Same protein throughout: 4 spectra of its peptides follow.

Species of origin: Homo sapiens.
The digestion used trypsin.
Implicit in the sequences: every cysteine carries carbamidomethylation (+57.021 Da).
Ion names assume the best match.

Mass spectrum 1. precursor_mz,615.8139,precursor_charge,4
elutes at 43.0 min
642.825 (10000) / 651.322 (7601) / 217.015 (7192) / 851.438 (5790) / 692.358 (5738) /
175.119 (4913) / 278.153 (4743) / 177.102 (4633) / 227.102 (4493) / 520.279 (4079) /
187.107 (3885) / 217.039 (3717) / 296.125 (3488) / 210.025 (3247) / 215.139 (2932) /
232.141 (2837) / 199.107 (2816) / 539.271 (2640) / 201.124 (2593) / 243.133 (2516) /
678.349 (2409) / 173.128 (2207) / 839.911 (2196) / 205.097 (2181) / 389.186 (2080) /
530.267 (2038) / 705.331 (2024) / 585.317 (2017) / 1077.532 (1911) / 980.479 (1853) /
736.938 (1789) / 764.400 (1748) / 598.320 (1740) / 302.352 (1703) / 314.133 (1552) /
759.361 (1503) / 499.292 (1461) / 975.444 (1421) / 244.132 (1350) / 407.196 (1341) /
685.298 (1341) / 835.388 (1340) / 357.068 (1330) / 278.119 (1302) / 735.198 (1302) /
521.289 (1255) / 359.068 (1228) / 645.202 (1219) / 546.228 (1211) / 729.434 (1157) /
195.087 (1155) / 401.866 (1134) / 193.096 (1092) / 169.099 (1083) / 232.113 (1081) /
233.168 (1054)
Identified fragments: int(SI-CO) = 173.128; int(PE-CO) = 199.107; int(SI) = 201.124; a2 = 215.139; int(PE) = 227.102; b2 = 243.133; y2 = 278.153; int(PES-H2O) = 296.125; int(PES) = 314.133; y3-H2O = 389.186; y3 = 407.196; b8^2 = 499.292; y4 = 520.279; y9-H2O^2 = 530.267; y9^2 = 539.271; b10^2 = 585.317; b11^2 = 642.825; y5 = 651.322; b12^2 = 692.358; y6 = 764.400; b15-H2O^2 = 839.911; y7 = 851.438; y8 = 980.479; y9 = 1077.532
Hits:
  LELRKEVEGDDVPESIMLEMK, probability 99%

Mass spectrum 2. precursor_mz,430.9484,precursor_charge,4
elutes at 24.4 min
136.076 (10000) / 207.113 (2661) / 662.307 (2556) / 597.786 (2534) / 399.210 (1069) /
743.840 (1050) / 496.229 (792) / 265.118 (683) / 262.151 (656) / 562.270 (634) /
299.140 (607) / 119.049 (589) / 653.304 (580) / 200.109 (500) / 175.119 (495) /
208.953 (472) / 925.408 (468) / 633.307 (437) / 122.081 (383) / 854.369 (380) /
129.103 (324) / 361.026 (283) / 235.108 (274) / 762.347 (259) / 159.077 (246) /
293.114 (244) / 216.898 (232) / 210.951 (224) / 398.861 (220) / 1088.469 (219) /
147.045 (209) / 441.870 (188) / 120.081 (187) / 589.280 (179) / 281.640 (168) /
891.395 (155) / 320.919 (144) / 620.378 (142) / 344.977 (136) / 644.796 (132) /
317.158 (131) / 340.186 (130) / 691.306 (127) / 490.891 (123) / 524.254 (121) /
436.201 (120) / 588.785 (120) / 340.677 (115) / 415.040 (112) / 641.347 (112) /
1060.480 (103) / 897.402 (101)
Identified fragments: immonium F = 120.081; immonium Y = 136.076; y1 = 175.119; y3^2 = 200.109; a2 = 207.113; b2 = 235.108; y2 = 262.151; int(YE-CO) = 265.118; y4^2 = 281.640; int(YE) = 293.114; y5^2 = 317.158; y9^3 = 398.861; y3 = 399.210; y10^3 = 441.870; y11^3 = 496.229; y8^2 = 524.254; y4 = 562.270; y9-H2O^2 = 588.785; y9^2 = 597.786; y5 = 633.307; y10-H2O^2 = 653.304; y10^2 = 662.307; y11^2 = 743.840; y6 = 762.347; y7 = 891.395; a8 = 1060.480; b8 = 1088.469
Hits:
  AYYEFREEAYHSR, probability 99%

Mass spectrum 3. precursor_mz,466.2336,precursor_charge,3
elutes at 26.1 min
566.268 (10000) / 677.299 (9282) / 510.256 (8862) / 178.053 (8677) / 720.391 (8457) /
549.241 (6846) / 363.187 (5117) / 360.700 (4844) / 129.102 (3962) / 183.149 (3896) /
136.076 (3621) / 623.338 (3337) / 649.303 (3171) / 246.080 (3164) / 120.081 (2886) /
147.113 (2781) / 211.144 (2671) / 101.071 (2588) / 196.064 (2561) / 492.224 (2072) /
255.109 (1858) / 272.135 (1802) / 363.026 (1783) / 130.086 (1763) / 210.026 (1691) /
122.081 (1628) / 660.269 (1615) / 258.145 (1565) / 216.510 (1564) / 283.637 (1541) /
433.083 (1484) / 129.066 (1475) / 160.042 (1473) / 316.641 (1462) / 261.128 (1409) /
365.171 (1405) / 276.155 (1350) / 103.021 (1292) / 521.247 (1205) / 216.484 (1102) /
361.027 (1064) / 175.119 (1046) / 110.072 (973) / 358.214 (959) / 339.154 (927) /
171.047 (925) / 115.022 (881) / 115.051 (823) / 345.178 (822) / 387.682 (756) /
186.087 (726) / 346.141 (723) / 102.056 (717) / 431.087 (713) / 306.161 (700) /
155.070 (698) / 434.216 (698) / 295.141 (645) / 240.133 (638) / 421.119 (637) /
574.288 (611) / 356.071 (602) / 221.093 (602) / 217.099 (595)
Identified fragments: immonium Q = 101.071; immonium E = 102.056; int(GG) = 115.051; immonium F = 120.081; y1-H2O = 129.102; y1-NH3 = 130.086; immonium Y = 136.076; y1 = 147.113; int(PL-CO) = 183.149; int(GQ) = 186.087; int(PL) = 211.144; int(YG) = 221.093; b2-NH3 = 255.109; y2-H2O = 258.145; b2 = 272.135; y2 = 276.155; b6^2 = 339.154; y3-H2O = 345.178; int(PLF) = 358.214; y6^2 = 360.700; y3 = 363.187; b7^2 = 387.682; int(RYGG) = 434.216; b4 = 492.224; y4 = 510.256; a5 = 521.247; b5 = 549.241; int(PLFSE) = 574.288; y5 = 623.338; a6 = 649.303; b6-NH3 = 660.269; b6 = 677.299; y6 = 720.391
Hits:
  DRYGGQPLFSEK, probability 99%

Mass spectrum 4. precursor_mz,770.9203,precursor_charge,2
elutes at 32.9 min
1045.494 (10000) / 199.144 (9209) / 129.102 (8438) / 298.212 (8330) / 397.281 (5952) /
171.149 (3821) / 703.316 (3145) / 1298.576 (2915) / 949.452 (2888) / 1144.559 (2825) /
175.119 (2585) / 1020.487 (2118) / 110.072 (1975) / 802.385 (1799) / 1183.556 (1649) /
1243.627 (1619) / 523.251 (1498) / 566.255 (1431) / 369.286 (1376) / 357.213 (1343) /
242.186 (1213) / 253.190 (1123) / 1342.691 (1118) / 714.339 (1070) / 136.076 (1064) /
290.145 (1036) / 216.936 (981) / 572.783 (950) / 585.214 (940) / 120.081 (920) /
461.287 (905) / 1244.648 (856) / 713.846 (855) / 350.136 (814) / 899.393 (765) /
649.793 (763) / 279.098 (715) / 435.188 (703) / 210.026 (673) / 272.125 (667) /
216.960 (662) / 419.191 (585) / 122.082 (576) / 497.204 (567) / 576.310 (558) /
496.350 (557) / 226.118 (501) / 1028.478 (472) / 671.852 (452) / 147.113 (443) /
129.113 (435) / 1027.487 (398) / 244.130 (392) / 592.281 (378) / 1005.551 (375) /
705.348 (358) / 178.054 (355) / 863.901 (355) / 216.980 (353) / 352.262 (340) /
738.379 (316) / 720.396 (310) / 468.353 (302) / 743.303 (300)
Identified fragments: y1-H2O = 129.102; y1 = 147.113; a2 = 171.149; b2 = 199.144; b3 = 298.212; a4 = 369.286; b4 = 397.281; y3 = 461.287; a5 = 468.353; b5 = 496.350; y8^2 = 523.251; y9^2 = 572.783; y4 = 576.310; int(PNEED) = 585.214; y11^2 = 671.852; y5 = 705.348; y8-H2O = 1027.487; y8-NH3 = 1028.478; y8 = 1045.494; y9 = 1144.559; y10 = 1243.627; y11 = 1342.691
Hits:
  VVVVVPNEEDWKK, probability 99%
Another precursor seems to contribute: LKDYAFVHFEDR [z=2] - y1 = 175.119; b2 = 242.186; y2 = 290.145; b3 = 357.213; y3 = 419.191; y4 = 566.255; y5 = 703.316; b6 = 738.379; y6 = 802.385; y7 = 949.452; y8 = 1020.487; y9 = 1183.556; y10 = 1298.576

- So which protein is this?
  Heterogeneous nuclear ribonucleoprotein U-like protein 2 (HNRNPUL2, Q1KMD3).

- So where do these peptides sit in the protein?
  AYYEFREEAYHSR (213-225), DRYGGQPLFSEK (262-273), VVVVVPNEEDWKK (559-571), LELRKEVEGDDVPESIMLEMK (573-593).

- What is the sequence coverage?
  They account for 59 of the protein's 747 residues (8%).